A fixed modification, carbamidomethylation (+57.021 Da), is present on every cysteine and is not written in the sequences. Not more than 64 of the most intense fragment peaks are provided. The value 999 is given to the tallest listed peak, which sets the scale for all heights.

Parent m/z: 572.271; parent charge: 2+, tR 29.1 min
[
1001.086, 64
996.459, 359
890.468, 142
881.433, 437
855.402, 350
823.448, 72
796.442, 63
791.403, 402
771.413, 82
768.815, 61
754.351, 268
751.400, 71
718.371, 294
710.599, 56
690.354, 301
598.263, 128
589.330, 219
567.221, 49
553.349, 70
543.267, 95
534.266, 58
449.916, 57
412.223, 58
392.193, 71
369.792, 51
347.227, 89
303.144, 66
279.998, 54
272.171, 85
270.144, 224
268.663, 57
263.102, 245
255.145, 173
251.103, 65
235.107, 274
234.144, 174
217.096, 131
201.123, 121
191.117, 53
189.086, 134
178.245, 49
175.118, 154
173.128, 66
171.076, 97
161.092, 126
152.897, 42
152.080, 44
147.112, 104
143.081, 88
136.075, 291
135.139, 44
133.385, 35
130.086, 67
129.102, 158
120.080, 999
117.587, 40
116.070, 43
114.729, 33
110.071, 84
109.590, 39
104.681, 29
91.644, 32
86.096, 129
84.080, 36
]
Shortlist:
1. FDYENQISK (confidence 99%)
Chemical formula: C51H74N12O18
Calculated monoisotopic mass: 1142.5244 Da
Share of listed intensity explained: 47%
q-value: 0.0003
Precursor neutral mass: 1142.527 Da
Ion assignments: Imm-K-NH3 (84.08); Imm-L/I (86.10); Imm-F (120.08); y1-H2O+ (129.10); y1-NH3+ (130.09); Imm-Y (136.08); y1+ (147.11); int(IS-CO) (173.13); int(IS) (201.12); y2+ (234.14); a2+ (235.11); b2+ (263.10); y3+ (347.23); y5+ (589.33); y6+ (718.37); y7+ (881.43); y8+ (996.46)

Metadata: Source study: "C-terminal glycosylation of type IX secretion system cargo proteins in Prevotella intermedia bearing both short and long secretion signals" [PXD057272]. Source organism: Prevotella intermedia ATCC 25611 = DSM 20706. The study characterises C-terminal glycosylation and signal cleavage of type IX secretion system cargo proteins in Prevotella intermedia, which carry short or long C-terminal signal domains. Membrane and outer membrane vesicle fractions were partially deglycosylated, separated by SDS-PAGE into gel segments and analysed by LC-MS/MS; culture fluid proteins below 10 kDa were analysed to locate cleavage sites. Recorded for this sample: strain: ATCC 25611; medium: brain-heart infusion and tryptic soy broth with hemin, vitamin K and cysteine; time: 24 h growth. Peptides were produced with trypsin as the protease. Instrument = Orbitrap Fusion Lumos.